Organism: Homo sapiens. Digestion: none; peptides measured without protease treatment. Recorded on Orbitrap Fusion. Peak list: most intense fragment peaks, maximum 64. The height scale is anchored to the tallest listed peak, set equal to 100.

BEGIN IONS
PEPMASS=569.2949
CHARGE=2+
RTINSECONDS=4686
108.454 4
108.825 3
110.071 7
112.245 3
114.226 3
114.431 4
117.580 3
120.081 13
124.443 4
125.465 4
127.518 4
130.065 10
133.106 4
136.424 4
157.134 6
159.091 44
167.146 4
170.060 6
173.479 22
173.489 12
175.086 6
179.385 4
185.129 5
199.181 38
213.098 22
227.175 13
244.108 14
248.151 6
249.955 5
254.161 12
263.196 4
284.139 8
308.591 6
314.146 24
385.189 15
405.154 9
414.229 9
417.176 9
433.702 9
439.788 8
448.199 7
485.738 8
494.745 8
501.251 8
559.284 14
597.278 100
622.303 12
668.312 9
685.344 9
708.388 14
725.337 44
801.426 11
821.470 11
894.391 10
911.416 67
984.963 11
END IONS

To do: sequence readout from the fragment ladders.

The 2+ precursor at m/z 569.2949 corresponds to a neutral mass of 1136.575 Da.

y series | from C-terminus | start H2O + H+ (19.018):
y2 213.098: +194.080 = perhaps G + H (order unknown)
y3 314.146: +101.048 = T
y5 597.278: +283.132 = perhaps P + W (order unknown)
y6 668.312: +71.034 = A
y7 725.337: +57.025 = G
y8 911.416: +186.079 = W
What remains between the final y ion and the whole peptide (MH+)? 226.17 = tentatively L/I + L/I

Combined: [gap 226.17]WGA[gap 283.132]T[gap 194.080]. These steps give only the mass of each gap.

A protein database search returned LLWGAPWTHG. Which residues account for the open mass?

226.17 = LL (calculated 226.168)
283.132 = PW (calculated 283.132)
194.080 = HG (calculated 194.080)
Peptide mass: 1136.577 Da (calculated).

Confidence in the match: high, 99%
Peaks accounted for: immonium H (110.071); immonium W (159.091); a2 (199.181); y2 (213.098); b2 (227.175); internal WG (244.108); internal PW (284.139); y3 (314.146); internal PWT (385.189); y5 (597.278); y6 (668.312); y7 (725.337); y8 (911.416)